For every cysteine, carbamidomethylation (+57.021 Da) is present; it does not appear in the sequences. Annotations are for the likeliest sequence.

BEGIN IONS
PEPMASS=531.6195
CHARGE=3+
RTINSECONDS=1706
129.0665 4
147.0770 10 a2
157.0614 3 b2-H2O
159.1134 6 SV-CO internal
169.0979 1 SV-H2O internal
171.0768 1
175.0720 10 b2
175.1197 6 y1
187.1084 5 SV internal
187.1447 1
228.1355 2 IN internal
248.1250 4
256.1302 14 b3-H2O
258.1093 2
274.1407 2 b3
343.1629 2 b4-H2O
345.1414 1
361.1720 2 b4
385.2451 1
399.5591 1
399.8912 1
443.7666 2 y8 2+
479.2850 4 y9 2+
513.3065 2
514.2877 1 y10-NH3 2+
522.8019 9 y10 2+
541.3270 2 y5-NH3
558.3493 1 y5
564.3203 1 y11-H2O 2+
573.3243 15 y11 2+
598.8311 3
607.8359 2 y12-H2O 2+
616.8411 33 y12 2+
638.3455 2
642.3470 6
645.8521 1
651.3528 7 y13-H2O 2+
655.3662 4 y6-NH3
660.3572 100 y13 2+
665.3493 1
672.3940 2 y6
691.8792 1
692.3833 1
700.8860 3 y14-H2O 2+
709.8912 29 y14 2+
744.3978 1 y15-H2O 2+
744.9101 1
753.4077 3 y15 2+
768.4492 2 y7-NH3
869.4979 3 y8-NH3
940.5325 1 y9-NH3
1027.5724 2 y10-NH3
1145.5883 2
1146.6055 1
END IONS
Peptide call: SSVSSTSATINGGLRR
P(correct): 0.99
Not ruled out: nothing close
Modified residues: none
Chemical formula: C63H113N23O25
Mass error: +5.6 ppm
Intensity explained: 89%
Protein: Villin-like protein (VILL, O15195)
Location: 783-798
Protein's organism: Homo sapiens
Measured neutral mass: 1591.837 Da

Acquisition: Source species: Homo sapiens. Precursor fragmentation: HCD.